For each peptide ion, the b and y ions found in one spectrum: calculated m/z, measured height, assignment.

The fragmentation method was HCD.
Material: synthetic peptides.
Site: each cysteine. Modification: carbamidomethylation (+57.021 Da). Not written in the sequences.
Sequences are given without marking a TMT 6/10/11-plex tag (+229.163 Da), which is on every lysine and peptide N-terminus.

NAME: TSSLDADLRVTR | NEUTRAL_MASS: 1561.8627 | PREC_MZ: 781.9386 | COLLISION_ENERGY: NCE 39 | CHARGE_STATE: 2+
mass/charge   Intensity (%) ion
=========================================
175.119       72            y1
276.167       18            y2
331.218       51            b1
375.235       27            y3
418.250       40            b2
505.282       49            b3
594.825       6             b9^2
618.366       22            b4
644.420       43            y5
733.393       100           b5
804.430       18            b6
830.484       11            y7
919.457       98            b7
1032.541      8             b8
1388.758      10            b11

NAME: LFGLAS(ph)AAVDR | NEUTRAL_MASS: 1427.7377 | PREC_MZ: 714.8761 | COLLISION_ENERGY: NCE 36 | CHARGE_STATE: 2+
mass/charge   Intensity (%) ion
=========================================
175.119       100           y1
290.146       14            y2
343.254       77            b1
389.214       9             y3
460.251       7             y4
470.218       2             y9^2
490.323       28            b2
531.289       28            y5
547.344       16            b3
660.428       27            b4
731.465       13            b5
1254.633      3             b10

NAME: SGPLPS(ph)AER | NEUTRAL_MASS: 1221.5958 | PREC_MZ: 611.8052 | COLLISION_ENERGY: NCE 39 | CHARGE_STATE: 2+
mass/charge   Intensity (%) ion
=========================================
175.119       93            y1
304.162       5             y2
317.202       34            b1
374.224       32            b2
375.199       9             y3
471.276       10            b3
584.361       100           b4

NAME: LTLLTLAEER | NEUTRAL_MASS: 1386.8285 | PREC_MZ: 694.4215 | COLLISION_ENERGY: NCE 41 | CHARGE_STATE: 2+
mass/charge   Intensity (%) ion
=========================================
175.119       100           y1
304.162       96            y2
343.254       51            b1
433.204       6             y3
444.302       51            b2
504.241       11            y4
557.386       62            b3
617.325       10            y5
670.470       54            b4
718.373       15            y6
771.518       54            b5
831.457       16            y7
884.602       12            b6
944.541       13            y8
955.639       11            b7
1045.589      30            y9
1084.682      6             b8
1213.724      8             b9

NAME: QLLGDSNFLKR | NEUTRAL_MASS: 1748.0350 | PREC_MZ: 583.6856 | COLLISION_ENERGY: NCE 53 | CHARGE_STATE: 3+
mass/charge   Intensity (%) ion
=========================================
120.081       52            imm F
175.119       57            y1
358.229       100           b1
471.313       40            b2
497.306       3             y6^2
532.377       1             y2
584.397       9             b3
641.418       5             b4
756.445       12            b5
792.529       1             y4
843.477       3             b6
957.520       2             b7
993.604       2             y6

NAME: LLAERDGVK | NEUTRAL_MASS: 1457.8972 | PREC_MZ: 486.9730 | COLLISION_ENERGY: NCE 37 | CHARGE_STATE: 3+
mass/charge   Intensity (%) ion
=========================================
343.254       28            b1
376.276       76            y1
402.250       100           y5^2
406.763       6             b5^2
456.338       19            b2
464.277       16            b6^2
466.772       2             y6^2
475.344       8             y2
492.787       4             b7^2
502.290       6             y7^2
527.375       25            b3
532.366       28            y3
542.322       3             b8^2
558.832       14            y8^2
647.393       19            y4
656.418       17            b4

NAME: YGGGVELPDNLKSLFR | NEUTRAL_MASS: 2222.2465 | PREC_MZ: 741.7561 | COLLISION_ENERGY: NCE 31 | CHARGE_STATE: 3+
mass/charge   Intensity (%) ion
=========================================
175.119       14            y1
553.848       100           y7^2
659.888       29            y9^2
716.430       43            y10^2
792.409       43            b6
905.493       29            b7
916.017       29            y15^2
1025.075      29            b15^2
1117.573      43            b9
1318.768      14            y9

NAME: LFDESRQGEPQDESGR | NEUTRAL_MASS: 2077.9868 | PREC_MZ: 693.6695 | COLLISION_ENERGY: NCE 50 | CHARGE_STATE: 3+
mass/charge   Intensity (%) ion
=========================================
175.119       100           y1
232.140       23            y2
319.172       73            y3
343.254       79            b1
448.215       79            y4
489.266       2             b6^2
490.323       25            b2
553.296       2             b7^2
563.242       16            y5
605.350       93            b3
646.328       5             b9^2
691.301       9             y6
734.392       23            b4
788.353       35            y7
821.424       14            b5
917.396       4             y8
974.417       6             y9

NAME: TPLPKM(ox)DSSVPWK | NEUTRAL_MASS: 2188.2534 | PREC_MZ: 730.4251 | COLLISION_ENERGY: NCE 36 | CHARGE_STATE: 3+
mass/charge   Intensity (%) ion
=========================================
330.208       8             y3^2
331.218       56            b1
376.276       30            y1
498.336       7             b5^2
541.355       18            b3
562.355       11            y2
629.367       8             b7^2
659.408       100           y3
672.883       2             b8^2
716.400       10            b9^2
758.476       7             y4
765.934       7             b10^2
824.960       11            y10^2
845.508       7             y5
930.029       11            y12^2
932.540       26            y6
1047.567      5             y7
1431.792      2             b9
1530.860      2             b10

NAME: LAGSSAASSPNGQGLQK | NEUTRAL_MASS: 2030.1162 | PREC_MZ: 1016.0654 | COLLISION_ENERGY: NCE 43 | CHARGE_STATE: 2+
mass/charge   Intensity (%) ion
=========================================
343.254       100           b1
376.276       75            y1
414.291       47            b2
471.313       46            b3
504.334       57            y2
558.345       47            b4
645.377       64            b5
674.440       45            y4
716.414       57            b6
787.451       55            b7
859.520       17            y6
874.483       49            b8
961.515       32            b9
1070.616      37            y8

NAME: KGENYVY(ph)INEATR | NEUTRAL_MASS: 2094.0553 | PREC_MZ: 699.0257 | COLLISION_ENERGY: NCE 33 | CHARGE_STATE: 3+
mass/charge   Intensity (%) ion
=========================================
175.119       54            y1
276.167       18            y2
294.218       16            b1^2
322.728       13            b2^2
347.204       57            y3
387.250       68            b3^2
444.271       76            b4^2
476.246       15            y4
523.239       3             y8^2
525.803       100           b5^2
575.337       100           b6^2
587.428       3             b1
590.289       19            y5
604.771       5             y9^2
696.852       85            b7^2
703.373       21            y6
753.394       36            b8^2
773.492       4             b3
810.415       34            b9^2
874.937       54            b10^2
887.535       6             b4
910.455       20            b11^2
946.403       38            y7
960.979       22            b12^2
1045.471      23            y8
1208.535      14            y9
1322.578      13            y10
1508.642      5             y12

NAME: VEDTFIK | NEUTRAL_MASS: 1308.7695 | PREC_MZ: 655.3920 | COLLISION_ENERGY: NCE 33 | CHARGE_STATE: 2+
mass/charge   Intensity (%) ion
=========================================
329.239       60            b1
376.276       92            y1
458.281       35            b2
489.360       27            y2
573.308       100           b3
636.428       23            y3
674.356       21            b4
737.476       62            y4
821.424       25            b5
852.503       16            y5
934.508       17            b6
981.545       22            y6

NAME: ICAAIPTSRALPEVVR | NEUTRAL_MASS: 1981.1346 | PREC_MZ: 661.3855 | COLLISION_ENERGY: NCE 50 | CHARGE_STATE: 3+
mass/charge   Intensity (%) ion
=========================================
175.119       100           y1
187.132       2             y3^2
274.187       11            y2
343.254       42            b1
373.256       25            y3
502.298       7             y4
503.285       78            b2
564.330       5             y10^2
574.322       99            b3
599.351       32            y5
600.342       15            b9^2
612.857       3             y11^2
635.861       3             b10^2
645.359       96            b4
669.399       2             y12^2
692.403       3             b11^2
712.435       8             y6
740.436       2             y14^2
740.929       1             b12^2
758.443       31            b5
783.472       15            y7
805.450       3             b13^2
956.544       1             b7
1199.677      2             b9
1224.706      2             y11

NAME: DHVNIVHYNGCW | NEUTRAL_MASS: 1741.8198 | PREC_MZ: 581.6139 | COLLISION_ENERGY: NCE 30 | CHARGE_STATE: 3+
mass/charge   Intensity (%) ion
=========================================
205.097       94            y1
241.632       22            b2^2
291.166       20            b3^2
345.197       24            b1
348.187       75            b4^2
365.128       24            y2
404.729       41            b5^2
422.149       2             y3
454.264       31            b6^2
482.256       93            b2
522.793       100           b7^2
581.324       45            b3
604.325       35            b8^2
661.346       45            b9^2
689.857       84            b10^2
695.367       18            b4
699.255       2             y5
769.872       68            b11^2
808.451       24            b5
836.314       5             y6
907.520       49            b6
935.383       6             y7
1044.579      6             b7
1048.467      3             y8
1162.510      6             y9